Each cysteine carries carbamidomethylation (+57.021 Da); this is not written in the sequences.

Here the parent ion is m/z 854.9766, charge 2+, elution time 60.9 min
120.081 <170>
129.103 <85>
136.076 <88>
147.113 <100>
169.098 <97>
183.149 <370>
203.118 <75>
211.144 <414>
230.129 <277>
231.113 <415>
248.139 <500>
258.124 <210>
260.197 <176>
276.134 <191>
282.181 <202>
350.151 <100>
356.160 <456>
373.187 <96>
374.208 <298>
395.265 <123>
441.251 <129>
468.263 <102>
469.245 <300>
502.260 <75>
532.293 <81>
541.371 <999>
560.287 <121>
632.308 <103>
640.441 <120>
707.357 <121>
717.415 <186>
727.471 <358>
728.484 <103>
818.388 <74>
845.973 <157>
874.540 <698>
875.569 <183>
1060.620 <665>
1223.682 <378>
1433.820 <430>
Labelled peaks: y1 +K at 147.113 | y2 +L at 260.197 | y5 +PAI at 541.371 | y6 +V at 640.441 | y7 +S at 727.471 | y8 +F at 874.540 | y9 +W at 1060.620 | y10 +Y at 1223.682 | y12 +PL at 1433.820 | y12++ at 717.415 | b2 +QF at 276.134 | b3 +P at 373.187 | y1-H2O at 129.103 | b2-H2O at 258.124 | b3-NH3 at 356.160 | b4-H2O at 468.263 | b4-NH3 at 469.245 | b5-NH3 at 632.308 | b6-NH3 at 818.388 | a2 at 248.139 | parent-H2O++ at 845.973 | int PA at 169.098 | int PL-CO at 183.149 | int PL at 211.144 | int PAI at 282.181 | int YW at 350.151 | int PLY at 374.208 | int PAIL at 395.265 | int PLYW at 560.287 | int PLYWF at 707.357 | imm. F at 120.081 | imm. Y at 136.076
Best hit: QFPLYWFSVPAILK
Confidence: near certain
Calculated monoisotopic mass: 1707.9389 Da
Matched intensity: 86%
Backbone bonds with an ion: 10 of 13
Protein: Ribosyldihydronicotinamide dehydrogenase [quinone] (NQO2, P16083)
Position in protein: 101-114
Observed mass: 1707.939 Da
Order not shown by the fragments: Q1-F2, P10-I12

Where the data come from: Species sampled: Homo sapiens. Fragmentation: HCD.